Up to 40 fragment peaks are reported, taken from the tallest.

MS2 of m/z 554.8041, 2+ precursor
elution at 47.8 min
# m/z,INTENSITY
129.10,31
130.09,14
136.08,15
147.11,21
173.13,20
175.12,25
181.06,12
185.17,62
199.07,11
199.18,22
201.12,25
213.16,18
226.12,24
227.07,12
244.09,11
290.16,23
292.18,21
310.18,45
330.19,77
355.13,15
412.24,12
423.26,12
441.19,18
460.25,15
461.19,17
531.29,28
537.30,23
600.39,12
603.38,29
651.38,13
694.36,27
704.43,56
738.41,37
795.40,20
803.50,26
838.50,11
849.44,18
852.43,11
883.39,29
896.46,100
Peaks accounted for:
175.12	y1+ +R
460.25	y4+ +GVE
531.29	y5+ +A
694.36	y6+ +Y
795.40	y7+ +T
896.46	y8+ +T
213.16	b2+ +IV
185.17	a2+
136.08	immonium Y
Sequences that fit:
#1 IVTTYAGVER [secure]
Elemental formula: C49H81N13O16 | Theoretical neutral mass: 1107.5924 Da | Precursor mass error: +1.1 ppm | Bond coverage: 6 of 9 | Protein: Probable hercynylcysteine sulfoxide lyase (egtE, O69668) | Observed mass: 1107.594 Da | Residues the ladder does not order: I1-V2, G7-E9

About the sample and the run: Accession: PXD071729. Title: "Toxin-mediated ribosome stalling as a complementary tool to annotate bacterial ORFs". Species sampled: Mycobacterium tuberculosis H37Rv. Cleaved with trypsin. Acquired on Orbitrap Eclipse.